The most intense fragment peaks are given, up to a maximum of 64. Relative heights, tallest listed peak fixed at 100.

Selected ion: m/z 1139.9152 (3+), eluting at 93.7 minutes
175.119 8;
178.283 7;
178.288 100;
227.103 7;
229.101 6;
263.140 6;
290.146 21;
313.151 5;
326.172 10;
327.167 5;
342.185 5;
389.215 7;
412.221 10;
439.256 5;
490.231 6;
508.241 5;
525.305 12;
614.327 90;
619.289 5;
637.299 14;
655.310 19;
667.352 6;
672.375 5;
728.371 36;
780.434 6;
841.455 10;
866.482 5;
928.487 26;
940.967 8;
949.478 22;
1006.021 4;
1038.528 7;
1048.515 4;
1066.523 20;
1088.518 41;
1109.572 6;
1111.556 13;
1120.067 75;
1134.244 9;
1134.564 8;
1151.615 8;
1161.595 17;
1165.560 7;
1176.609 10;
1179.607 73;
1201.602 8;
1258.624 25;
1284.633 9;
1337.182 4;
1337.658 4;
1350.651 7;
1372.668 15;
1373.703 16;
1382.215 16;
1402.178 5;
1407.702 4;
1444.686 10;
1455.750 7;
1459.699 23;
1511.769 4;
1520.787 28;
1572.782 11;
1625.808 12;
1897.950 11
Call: GTSVYFPSQVIPMLPEVLSNGLC[+57.0215]SLNPQVDR - very strong, 99%
Calculated monoisotopic mass: 3416.7108 Da
Error: +3.8 ppm
Intensity explained: 79%
Backbone bonds with an ion: 19 of 30
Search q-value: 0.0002
Protein match: Ribonuclease R (rnr, P21499)
Residues: 320-350
Taxon: Escherichia coli
Observed mass: 3416.724 Da
Residues whose order the peaks leave open: G1-Y5, P7-V10, P12-M13, P15-V17, P27-Q28
Identified fragments:
175.119  y1
227.103  internal PE
229.101  internal PM
263.140  internal VY
290.146  y2
313.151  internal PSQ
326.172  internal PEV
327.167  b4-H2O
342.185  internal IPM
389.215  y3
412.221  internal PSQV
439.256  internal LPEV
490.231  b5-H2O
508.241  b5
525.305  internal PSQVI
614.327  y5
637.299  b6-H2O
655.310  b6
667.352  internal PMLPEV
728.371  y6
841.455  y7
928.487  y8
940.967  y17-NH3(2+)
949.478  y17(2+)
1006.021  y18(2+)
1038.528  a10
1048.515  b10-H2O
1066.523  b10
1088.518  y9
1111.556  y20-NH3(2+)
1120.067  y20(2+)
1134.244  precursor-NH3(3+)
1151.615  a11
1161.595  b11-H2O
1176.609  y21(2+)
1179.607  b11
1201.602  y10
1258.624  y11
1372.668  y12
1373.703  y25-NH3(2+)
1382.215  y25(2+)
1407.702  b13
1455.750  y26(2+)
1459.699  y13
1520.787  b14
1572.782  y14
1897.950  y17

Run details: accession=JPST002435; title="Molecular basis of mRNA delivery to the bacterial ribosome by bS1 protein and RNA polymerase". Source species: Escherichia coli. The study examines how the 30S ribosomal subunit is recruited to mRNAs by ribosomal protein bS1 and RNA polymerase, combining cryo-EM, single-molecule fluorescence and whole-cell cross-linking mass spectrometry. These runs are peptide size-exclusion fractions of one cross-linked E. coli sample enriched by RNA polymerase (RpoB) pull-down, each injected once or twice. The sample: fraction: peptide SEC fraction 6. Cleaved with trypsin. Tandem mass spectra were obtained on Orbitrap Fusion Lumos by means of HCD fragmentation.